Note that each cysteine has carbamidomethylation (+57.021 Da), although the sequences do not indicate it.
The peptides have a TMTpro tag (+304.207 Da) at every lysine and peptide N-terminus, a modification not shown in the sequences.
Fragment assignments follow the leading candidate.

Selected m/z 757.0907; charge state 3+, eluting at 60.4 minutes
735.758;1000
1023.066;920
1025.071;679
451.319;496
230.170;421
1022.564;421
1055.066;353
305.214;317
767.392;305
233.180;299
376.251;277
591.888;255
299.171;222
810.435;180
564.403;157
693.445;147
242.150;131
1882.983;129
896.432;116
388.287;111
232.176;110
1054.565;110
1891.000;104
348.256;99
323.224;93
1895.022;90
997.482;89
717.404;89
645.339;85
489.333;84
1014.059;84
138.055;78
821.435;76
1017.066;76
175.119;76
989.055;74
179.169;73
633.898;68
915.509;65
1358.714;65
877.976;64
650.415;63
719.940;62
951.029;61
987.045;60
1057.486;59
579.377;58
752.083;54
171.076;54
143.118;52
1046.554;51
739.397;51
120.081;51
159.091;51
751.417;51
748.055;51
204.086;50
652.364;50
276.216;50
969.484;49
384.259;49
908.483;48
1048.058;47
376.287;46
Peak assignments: y1 at 451.32, y2 at 564.40, y3 at 693.45, b1 at 376.25, b2 at 489.33, b3 at 652.36, b4 at 767.39, b5 at 896.43, b6 at 997.48, a1 at 348.26, a4 at 739.40, a6 at 969.48, precursor-CH4SO+++ at 735.76, precursor-NH3+++ at 751.42, cleaved tag at 305.21
Likeliest peptide: ALM(diox)DETM(ox)KELK
Confidence: very likely
Molecular formula: C79[13C]21H172N16[15N]6O31S2
Monoisotopic mass: 2268.2527 Da
Precursor mass error: -1.1 ppm
Matched intensity: 33%
Bond coverage: 9 of 10
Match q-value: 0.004
Protein match: Apolipoprotein E (APOE, P02649)
Location: 80-90

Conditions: Sample from Homo sapiens. Proteolysis: trypsin. Acquired on Orbitrap Exploris 480 with HCD.